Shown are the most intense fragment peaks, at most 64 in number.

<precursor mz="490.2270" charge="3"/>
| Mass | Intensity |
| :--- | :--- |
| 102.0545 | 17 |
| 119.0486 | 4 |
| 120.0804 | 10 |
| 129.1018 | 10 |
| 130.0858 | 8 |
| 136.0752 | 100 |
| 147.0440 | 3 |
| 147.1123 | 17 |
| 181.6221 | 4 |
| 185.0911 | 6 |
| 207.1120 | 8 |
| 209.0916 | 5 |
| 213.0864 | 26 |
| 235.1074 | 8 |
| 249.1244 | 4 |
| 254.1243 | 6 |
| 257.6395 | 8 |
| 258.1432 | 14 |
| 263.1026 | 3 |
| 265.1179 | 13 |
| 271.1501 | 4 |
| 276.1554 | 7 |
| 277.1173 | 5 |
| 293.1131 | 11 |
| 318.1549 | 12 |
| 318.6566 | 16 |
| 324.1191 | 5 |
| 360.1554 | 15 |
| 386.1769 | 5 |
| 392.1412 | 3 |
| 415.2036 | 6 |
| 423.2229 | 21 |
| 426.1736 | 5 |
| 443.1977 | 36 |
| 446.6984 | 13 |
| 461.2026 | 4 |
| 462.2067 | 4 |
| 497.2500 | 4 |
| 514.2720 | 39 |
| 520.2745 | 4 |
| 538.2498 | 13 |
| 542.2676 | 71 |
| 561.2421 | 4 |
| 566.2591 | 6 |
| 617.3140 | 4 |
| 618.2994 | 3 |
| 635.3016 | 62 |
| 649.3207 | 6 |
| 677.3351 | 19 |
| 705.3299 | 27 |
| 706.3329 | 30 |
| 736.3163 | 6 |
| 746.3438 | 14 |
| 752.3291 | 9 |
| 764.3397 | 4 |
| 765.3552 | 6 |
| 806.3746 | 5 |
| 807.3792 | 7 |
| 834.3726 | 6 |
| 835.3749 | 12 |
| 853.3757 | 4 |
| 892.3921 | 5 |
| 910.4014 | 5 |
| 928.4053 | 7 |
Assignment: NRDGVYEPDFEK
Assignment confidence: almost certain, 99%
Modifications: none | Molecular formula: C64H93N17O23 | Theoretical neutral mass: 1467.6630 Da | Precursor error: -2.6 ppm | Matched intensity: 75% | Bond coverage: 10 of 11 | Stretches of unproven order: N1-R2
Fragment annotation: 102.05 immonium E | 120.08 immonium F | 129.10 y_1-H2O | 130.09 y_1-NH3 | 136.08 immonium Y | 147.11 y_1 | 185.09 PD-CO internal | 213.09 PD internal | 235.11 DF-CO internal | 249.12 FE-CO internal | 254.12 b_2-NH3 | 258.14 y_2-H2O | 263.10 DF internal | 265.12 YE-CO internal | 271.15 b_2 | 276.16 y_2 | 277.12 FE internal | 293.11 YE internal | 318.15 y_5++ | 360.16 PDF internal | 386.18 b_3 | 392.14 DFE internal | 415.20 a_4 | 423.22 y_3 | 426.17 b_4-NH3 | 443.20 b_4 | 514.27 a_5 | 538.25 y_4 | 542.27 b_5 | 635.30 y_5 | 677.34 a_6 | 705.33 b_6 | 764.34 y_6 | 806.37 a_7 | 834.37 b_7

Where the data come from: The material is from Arabidopsis thaliana. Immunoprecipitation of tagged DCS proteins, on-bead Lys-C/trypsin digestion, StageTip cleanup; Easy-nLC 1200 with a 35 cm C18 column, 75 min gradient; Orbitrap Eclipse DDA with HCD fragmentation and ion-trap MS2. The sample: genotype: DCS2 overexpression (YFP tag); treatment: immunoprecipitation bait DCS2 (YFP tag). The sample was digested using trypsin. The experiment used HCD for fragmentation.